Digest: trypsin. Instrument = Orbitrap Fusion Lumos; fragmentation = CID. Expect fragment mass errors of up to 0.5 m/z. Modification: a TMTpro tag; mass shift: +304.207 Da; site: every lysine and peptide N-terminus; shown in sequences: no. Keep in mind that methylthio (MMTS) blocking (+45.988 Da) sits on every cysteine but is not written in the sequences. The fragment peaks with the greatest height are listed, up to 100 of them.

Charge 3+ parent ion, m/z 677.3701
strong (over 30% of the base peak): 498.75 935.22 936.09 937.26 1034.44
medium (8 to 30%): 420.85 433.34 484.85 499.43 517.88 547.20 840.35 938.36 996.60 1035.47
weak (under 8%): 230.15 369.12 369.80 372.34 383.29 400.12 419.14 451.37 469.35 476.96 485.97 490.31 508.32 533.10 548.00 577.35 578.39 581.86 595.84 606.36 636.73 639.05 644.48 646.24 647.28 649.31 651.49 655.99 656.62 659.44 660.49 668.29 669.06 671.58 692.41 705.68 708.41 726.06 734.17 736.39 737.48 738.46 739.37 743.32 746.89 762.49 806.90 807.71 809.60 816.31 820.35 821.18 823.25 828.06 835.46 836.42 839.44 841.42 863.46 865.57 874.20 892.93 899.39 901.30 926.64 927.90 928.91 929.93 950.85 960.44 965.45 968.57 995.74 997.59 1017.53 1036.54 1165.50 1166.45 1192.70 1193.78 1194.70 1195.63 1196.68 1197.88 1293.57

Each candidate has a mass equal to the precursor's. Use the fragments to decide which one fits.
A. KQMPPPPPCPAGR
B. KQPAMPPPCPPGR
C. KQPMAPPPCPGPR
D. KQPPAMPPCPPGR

(A)

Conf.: firm, 99%
What each peak is:
- 372.34: y7(2+)
- 420.85: y8(2+)
- 433.34: b2(2+)
- 469.35: y9(2+)
- 498.75: b3(2+)
- 517.88: y10(2+)
- 547.20: b4(2+)
- 595.84: b5(2+)
- 646.24: y6
- 647.28: y6 isotope
- 737.48: b1
- 743.32: y7
- 840.35: y8
- 841.42: y8 isotope
- 865.57: b2
- 937.26: y9
- 938.36: y9 isotope
- 968.57: a3
- 996.60: b3
- 997.59: b3 isotope
- 1034.44: y10
- 1035.47: y10 isotope
- 1165.50: y11
- 1166.45: y11 isotope
- 1293.57: y12